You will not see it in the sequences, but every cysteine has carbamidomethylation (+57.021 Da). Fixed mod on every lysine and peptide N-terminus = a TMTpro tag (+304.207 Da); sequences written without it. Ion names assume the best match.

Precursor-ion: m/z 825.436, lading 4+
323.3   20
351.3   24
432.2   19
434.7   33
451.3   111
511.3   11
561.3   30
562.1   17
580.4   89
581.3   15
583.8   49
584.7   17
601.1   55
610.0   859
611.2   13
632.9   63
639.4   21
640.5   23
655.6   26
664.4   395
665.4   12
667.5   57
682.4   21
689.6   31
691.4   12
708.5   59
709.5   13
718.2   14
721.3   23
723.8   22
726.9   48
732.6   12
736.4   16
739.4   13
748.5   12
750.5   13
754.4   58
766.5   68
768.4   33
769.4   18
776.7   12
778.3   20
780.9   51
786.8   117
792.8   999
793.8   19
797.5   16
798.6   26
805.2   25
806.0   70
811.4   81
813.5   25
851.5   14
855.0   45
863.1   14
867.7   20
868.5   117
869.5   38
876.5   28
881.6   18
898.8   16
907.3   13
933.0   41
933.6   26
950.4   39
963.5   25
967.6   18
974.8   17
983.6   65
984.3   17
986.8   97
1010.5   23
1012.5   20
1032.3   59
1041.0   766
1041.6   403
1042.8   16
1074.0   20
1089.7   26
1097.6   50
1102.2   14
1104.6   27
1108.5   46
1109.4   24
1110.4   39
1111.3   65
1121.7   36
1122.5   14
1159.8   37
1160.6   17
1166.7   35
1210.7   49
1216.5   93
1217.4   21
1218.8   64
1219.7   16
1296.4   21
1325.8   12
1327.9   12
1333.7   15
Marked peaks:
y1: 451.3
y2: 580.4
y3: 708.5
y4: 868.5
y4^2: 434.7
y7: 1121.7
y7^2: 561.3
y8: 1218.8
y8^2: 610.0
y15^2: 986.8
b4: 721.3
b7^2: 664.4
b11^2: 876.5
b13^2: 983.6
b14^2: 1041.0
b15^2: 1089.7
b17^2: 1166.7
b18^2: 1216.5
y2 M+1: 581.3
y3 M+1: 709.5
y4 M+1: 869.5
y8 M+1: 1219.7
Best match: VDSDSSKPPETLTDPPGVCQEK
Certainty: 99%
Mods: only the fixed ones | Elemental formula: C123[13C]21H235N29[15N]6O49S | Bond coverage: 11 of 21 | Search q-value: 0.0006 | Neutral mass: 3297.715 Da | Residues whose order the peaks leave open: V1-D4, S5-K7, P8-T11, L12-T13, P16-G17

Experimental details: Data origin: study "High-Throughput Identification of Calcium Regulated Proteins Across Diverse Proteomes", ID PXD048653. Species: Homo sapiens. The sample: strain: HEK293T; material: cell lysate, soluble fraction after heating; treatment: thermal gradient 42-62 °C (PISA); fraction: 2. Proteolytic enzyme: trypsin. Instrument and fragmentation method: Orbitrap Eclipse, CID. Expect fragment mass errors of up to 0.5 m/z.